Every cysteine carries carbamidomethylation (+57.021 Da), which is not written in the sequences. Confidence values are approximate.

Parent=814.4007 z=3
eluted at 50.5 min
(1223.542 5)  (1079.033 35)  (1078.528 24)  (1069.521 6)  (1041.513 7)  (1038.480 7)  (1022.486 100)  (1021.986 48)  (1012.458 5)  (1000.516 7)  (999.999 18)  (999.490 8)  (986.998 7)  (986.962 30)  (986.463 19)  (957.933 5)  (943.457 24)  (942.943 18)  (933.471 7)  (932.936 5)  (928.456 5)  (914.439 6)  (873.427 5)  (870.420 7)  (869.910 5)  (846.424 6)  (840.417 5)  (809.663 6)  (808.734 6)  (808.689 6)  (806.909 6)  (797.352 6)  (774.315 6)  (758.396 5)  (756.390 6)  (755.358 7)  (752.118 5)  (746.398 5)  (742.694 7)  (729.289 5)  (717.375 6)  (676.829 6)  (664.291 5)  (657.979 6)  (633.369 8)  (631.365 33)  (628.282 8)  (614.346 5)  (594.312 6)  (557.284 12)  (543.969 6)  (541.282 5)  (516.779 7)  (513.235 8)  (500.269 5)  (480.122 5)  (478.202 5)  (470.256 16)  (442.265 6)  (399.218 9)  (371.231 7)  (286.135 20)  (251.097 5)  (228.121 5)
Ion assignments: 631.365 = y5; 746.398 = y6; 914.439 = y15++; 942.943 = y16++; 986.463 = y17++; 1021.986 = y18++; 1078.528 = y19++; 286.135 = b3; 399.218 = b4; 470.256 = b5; 557.284 = b6; 755.358 = b15++; 614.346 = y5-NH3; 1069.521 = y19-H2O++; 442.265 = a5; 808.734 = precursor-NH3+++; 986.962 = y17++ M+1; 1022.486 = y18++ M+1; 1079.033 = y19++ M+1
Call: GDLLASGSDDQHTIVWDPLHHK (fairly high, 90%)
Elemental formula: C107H161N31O35
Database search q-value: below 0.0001
Residues whose order the peaks leave open: G1-L3, S8-V15, P18-K22

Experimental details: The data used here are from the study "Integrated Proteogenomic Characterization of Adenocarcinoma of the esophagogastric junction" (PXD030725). Sampled organism(s): Homo sapiens. Conditions of this sample: material: esophagogastric junction tissue. The peptides come from proteins digested with trypsin. Spectra from autoflex.